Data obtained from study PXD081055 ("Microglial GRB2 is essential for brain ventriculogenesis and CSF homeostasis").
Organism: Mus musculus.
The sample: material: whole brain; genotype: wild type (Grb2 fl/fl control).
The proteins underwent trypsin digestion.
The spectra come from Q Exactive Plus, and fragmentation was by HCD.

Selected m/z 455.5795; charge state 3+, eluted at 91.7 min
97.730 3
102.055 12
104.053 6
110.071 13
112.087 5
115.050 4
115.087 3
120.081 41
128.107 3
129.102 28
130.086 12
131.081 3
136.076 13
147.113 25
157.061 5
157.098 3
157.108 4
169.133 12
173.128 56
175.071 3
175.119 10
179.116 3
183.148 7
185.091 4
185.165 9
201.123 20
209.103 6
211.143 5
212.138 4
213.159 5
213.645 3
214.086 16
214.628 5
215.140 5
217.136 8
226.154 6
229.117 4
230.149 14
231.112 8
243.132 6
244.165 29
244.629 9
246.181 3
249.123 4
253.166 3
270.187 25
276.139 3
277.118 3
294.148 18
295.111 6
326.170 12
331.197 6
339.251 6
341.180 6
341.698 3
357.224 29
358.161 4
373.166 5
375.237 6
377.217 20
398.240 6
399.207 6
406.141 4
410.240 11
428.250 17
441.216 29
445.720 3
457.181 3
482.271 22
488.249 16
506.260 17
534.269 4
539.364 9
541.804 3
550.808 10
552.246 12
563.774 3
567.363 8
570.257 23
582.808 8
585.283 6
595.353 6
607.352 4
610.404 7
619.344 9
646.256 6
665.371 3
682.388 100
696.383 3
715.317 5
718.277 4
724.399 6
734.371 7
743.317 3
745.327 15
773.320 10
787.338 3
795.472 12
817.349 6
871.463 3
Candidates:
  SLRPLDIEFM(+15.99)K, probability 0.50
  SLRPLDLEFM(+15.99)K, probability 0.50
Neutral mass: 1363.717 Da
Peak labels under the best match: immonium E = 102.055; immonium M = 104.053; immonium R-NH3 = 112.087; immonium F = 120.081; y1-H2O = 129.102; y1-NH3 = 130.086; y1 = 147.113; a2 = 173.128; b3²⁺ = 179.116; PL-CO internal = 183.148; b2 = 201.123; PL internal = 211.143; IE-CO internal = 215.140; LD internal = 229.117; y2-CH4SO = 230.149; IE internal = 243.132; y2-H2O = 276.139; y2-NH3 = 277.118; y2 = 294.148; FM(+15.99) internal = 295.111; PLD internal = 326.170; b6²⁺ = 341.698; b3 = 357.224; DIE internal = 358.161; y3-CH4SO = 377.217; b7²⁺ = 398.240; y3 = 441.216; RPLD internal = 482.271; y4-CH4SO = 506.260; a5 = 539.364; y9-CH4SO²⁺ = 550.808; y4-H2O = 552.246; b5 = 567.363; y4 = 570.257; y9²⁺ = 582.808; y5-CH4SO = 619.344; b6 = 682.388; y6-CH4SO = 734.371; b7 = 795.472